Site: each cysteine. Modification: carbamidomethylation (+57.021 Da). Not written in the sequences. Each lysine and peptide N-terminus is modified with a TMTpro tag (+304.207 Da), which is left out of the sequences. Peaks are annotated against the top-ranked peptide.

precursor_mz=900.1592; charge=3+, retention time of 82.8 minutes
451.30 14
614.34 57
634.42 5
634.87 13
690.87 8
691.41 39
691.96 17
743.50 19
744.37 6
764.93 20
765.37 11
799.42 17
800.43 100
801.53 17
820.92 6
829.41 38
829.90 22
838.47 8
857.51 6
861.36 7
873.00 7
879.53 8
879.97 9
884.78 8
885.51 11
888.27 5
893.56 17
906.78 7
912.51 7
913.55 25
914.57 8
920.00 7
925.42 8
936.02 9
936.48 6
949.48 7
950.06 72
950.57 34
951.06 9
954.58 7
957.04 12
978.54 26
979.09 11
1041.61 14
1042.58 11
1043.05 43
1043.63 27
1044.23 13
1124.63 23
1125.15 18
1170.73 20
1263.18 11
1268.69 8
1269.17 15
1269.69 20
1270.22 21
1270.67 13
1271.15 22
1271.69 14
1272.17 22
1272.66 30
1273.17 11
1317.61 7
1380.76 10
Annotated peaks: 451.30 [y1] | 614.34 [y2] | 743.50 [y3] | 800.43 [y4] | 913.55 [y5] | 1041.61 [y6] | 1170.73 [y7] | 1317.61 [y8] | 1268.69 [b5] | 634.87 [b5^2] | 691.41 [b6^2] | 764.93 [b7^2] | 829.41 [b8^2] | 893.56 [b9^2] | 950.06 [b10^2] | 978.54 [b11^2] | 1043.05 [b12^2] | 1124.63 [b13^2] | 744.37 [y3 M+1] | 801.53 [y4 M+1] | 914.57 [y5 M+1] | 1042.58 [y6 M+1]
Assignment: KQNCELFEQLGEYK
Posterior probability: 0.99
Other contenders: none
Modifications: only the fixed ones; Formula: C102[13C]21H195N23[15N]6O35S; Theoretical neutral mass: 2697.4618 Da; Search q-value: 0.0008; Measured neutral mass: 2697.456 Da; Termini: one end was not made by the enzyme; Order taken from the database: K1-E5

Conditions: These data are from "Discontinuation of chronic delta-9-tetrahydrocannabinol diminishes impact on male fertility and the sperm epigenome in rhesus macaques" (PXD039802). Source organism: Macaca mulatta. Experimental condition: run type: fraction series; material: seminal fluid; mixed conditions: pre-THC, moderate THC, heavy THC and post-discontinuation samples plus pooled reference. The proteins underwent trypsin digestion. Source instrument: Orbitrap Fusion. Expect fragment mass errors of up to 0.5 m/z.